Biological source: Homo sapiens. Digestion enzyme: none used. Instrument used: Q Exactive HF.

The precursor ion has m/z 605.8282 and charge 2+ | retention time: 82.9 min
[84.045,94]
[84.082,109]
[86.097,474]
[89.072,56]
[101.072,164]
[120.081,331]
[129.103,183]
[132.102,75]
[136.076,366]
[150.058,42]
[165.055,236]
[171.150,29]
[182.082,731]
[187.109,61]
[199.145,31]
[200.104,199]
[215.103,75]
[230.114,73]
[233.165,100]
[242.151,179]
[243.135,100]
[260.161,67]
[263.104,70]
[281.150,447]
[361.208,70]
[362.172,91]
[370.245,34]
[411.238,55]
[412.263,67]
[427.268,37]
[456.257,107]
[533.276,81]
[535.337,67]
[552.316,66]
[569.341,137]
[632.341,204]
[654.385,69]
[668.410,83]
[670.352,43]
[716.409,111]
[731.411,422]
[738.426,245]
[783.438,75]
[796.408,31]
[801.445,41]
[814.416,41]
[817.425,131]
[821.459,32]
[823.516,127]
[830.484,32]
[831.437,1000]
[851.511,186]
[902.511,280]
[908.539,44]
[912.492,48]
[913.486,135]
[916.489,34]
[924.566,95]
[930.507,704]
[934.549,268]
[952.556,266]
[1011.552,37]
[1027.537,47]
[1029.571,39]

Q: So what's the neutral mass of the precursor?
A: Take the m/z, subtract 1.00728, multiply what remains by 2, and you get 1209.642 Da.

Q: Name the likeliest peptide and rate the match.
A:
#1 AQKQIFDVVY | 99%

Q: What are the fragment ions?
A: 84.05: immonium Q-NH3, 84.08: immonium K-NH3, 86.10: immonium L/I, 101.07: immonium Q, 120.08: immonium F, 136.08: immonium Y, 171.15: int VV-CO, 182.08: y1, 187.11: int DV-CO, 199.15: int VV, 200.10: b2, 215.10: int DV, 242.15: int QI, 263.10: int FD, 281.15: y2, 362.17: int FDV, 370.25: int KQI, 456.26: b4, 552.32: b5-NH3, 569.34: b5, 716.41: b6, 814.42: b7-NH3, 831.44: b7, 902.51: a8, 912.49: b8-H2O, 913.49: b8-NH3, 930.51: b8, 1011.55: y8, 1029.57: b9
Probably mixed in: LPRSIGNLTQL [z=2] - 132.10: y1, 260.16: y2, 361.21: y3, 738.43: b7, 851.51: b8, 952.56: b9